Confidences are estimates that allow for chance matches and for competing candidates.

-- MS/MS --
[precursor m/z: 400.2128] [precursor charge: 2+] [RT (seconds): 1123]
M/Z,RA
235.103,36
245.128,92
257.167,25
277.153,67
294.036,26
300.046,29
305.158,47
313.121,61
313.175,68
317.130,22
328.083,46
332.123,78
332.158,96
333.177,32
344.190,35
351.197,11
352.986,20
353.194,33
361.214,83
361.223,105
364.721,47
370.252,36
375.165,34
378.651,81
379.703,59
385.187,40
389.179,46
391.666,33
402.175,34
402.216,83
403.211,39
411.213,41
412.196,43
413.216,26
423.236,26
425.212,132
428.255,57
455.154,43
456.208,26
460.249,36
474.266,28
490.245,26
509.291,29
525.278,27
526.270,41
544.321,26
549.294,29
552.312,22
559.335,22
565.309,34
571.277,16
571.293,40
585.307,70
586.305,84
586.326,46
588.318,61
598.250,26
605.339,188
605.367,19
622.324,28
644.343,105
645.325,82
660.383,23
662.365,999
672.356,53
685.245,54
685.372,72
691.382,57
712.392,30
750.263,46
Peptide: HGPFSVR (leaning)
Peaks accounted for:
* 361.223 = y3
* 605.339 = y5
* 662.365 = y6
* 344.190 = y3-NH3
* 588.318 = y5-NH3
* 644.343 = y6-H2O
* 645.325 = y6-NH3
* 332.158 = internal PFS
* 389.179 = internal GPFS

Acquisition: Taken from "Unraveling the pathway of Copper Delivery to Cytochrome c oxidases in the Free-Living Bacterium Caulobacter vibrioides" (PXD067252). Sampled organism(s): Caulobacter vibrioides NA1000. The sample: strain: NA1000; material: whole cells. Enzyme used for proteolysis: trypsin. Instrument used: timsTOF Pro.